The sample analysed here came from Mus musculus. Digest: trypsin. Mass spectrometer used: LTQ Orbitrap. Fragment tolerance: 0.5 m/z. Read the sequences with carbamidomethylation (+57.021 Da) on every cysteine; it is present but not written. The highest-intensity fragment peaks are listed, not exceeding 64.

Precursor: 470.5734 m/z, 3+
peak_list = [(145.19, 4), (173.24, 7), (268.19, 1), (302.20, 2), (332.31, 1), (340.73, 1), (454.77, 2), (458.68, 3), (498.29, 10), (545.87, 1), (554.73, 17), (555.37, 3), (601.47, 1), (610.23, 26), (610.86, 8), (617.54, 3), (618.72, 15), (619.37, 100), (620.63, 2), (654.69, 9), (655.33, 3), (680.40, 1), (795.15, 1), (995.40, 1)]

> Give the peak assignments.
a2 at 145.19, b2 at 173.24, y2 at 268.19, b3 at 302.20, y7^2 at 454.77, y8^2 at 498.29, y9^2 at 554.73, y10-18^2 at 610.23, y10^2 at 619.37, y11^2 at 654.69, y5 at 680.40

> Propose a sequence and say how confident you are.
TAELSLDQFHDK(+6) (confidence 0.99)

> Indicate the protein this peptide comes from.
Calnexin (Canx, P35564), residues 172 to 183.

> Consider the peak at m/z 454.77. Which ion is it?
m/z: 454.77 | Ion: y7^2 | Description: the last 7 residues (LDQFHDK), charge 2+

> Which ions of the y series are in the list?
y2, y5, y7, y8, y9, y10 and y11.